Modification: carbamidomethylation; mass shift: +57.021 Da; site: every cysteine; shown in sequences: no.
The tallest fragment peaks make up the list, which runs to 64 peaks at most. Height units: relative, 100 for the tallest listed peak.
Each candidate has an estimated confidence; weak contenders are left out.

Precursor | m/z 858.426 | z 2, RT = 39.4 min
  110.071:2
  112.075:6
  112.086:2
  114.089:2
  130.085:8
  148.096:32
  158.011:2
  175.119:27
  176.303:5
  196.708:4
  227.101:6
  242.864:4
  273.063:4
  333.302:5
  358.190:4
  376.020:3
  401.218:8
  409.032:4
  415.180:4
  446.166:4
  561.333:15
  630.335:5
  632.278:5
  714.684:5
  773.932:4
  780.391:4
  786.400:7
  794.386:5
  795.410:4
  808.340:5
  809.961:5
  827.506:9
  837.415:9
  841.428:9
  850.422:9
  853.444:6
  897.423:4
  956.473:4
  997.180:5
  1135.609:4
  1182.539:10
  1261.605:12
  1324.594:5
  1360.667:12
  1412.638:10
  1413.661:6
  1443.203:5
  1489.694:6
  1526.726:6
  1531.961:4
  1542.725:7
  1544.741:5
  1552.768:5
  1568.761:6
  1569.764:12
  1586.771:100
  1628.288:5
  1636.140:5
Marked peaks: 175.119 is y1 +R | 561.333 is y4 +K[+28.0313]TE | 853.444 is y6 +YE | 1261.605 is y10 | 1360.667 is y11 +V | 1489.694 is y12 +E | 1586.771 is y13 +P | 130.085 is b1 +[+28.0313]-T | 1568.761 is y13-H2O | 1569.764 is y13-NH3 | 227.101 is internal PE | 112.086 is Imm-R-NH3
Matches:
1. [+28.0313]-TPEVSGYTYEK[+28.0313]TER (90%)
Mods: dimethylation on the N-terminus and dimethylation on K11 | Chemical formula: C76H118N18O27 | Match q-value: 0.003 | Source protein: Microtubule-associated protein 1B (Map1b, P14873) | Residues: 1962-1975

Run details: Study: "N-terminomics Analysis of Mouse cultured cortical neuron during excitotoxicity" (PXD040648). The sample is from Mus musculus. The sample: strain: C57BL/6; material: primary cortical neurons (embryonic, 7 days in vitro); medium: neurobasal medium with B27; extract: N-terminal peptide enrichment (TAILS); fraction: fraction 1. Cleavage enzyme: trypsin. The instrument was LTQ Orbitrap, and the fragmentation method was HCD.